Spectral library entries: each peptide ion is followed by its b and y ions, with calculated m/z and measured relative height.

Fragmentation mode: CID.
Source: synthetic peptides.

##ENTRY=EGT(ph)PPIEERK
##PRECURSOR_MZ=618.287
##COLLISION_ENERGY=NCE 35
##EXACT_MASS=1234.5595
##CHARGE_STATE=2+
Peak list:
303.214:4% <y(2)>
368.085:10% <b(3)>
386.222:1% <y(6)++>
432.257:4% <y(3)>
434.748:100% <y(7)++>
525.255:2% <y(8)++>
553.766:5% <y(9)++>
561.299:13% <y(4)>
562.191:1% <b(5)>
868.489:17% <y(7)>
1089.461:1% <b(9)>
$$$$

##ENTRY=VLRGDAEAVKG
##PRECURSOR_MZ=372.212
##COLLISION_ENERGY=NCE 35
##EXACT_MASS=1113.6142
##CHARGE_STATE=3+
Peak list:
185.134:20% <b(3)++>
187.624:19% <y(4)++>
204.134:44% <y(2)>
213.160:12% <b(2)>
213.645:2% <b(4)++>
252.145:3% <y(5)++>
271.158:14% <b(5)++>
287.663:10% <y(6)++>
303.203:41% <y(3)>
306.677:11% <b(6)++>
374.240:4% <y(4)>
406.717:23% <b(8)++>
426.282:1% <b(4)>
451.738:57% <y(9)++>
456.251:2% <b(9)++>
503.282:26% <y(5)>
508.280:100% <y(10)++>
520.298:2% <b(10)++>
541.309:17% <b(5)>
574.320:6% <y(6)>
612.346:31% <b(6)>
741.389:9% <b(7)>
812.426:5% <b(8)>
$$$$

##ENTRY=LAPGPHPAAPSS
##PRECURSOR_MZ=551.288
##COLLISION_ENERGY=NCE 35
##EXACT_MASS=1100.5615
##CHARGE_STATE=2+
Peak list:
185.128:2% <b(2)>
290.135:6% <y(3)>
361.172:1% <y(4)>
406.724:5% <b(9)++>
455.251:2% <b(10)++>
459.227:100% <y(10)++>
494.746:2% <y(11)++>
498.767:4% <b(11)++>
529.262:4% <y(6)>
573.314:1% <b(6)>
812.441:7% <b(9)>
917.448:8% <y(10)>
$$$$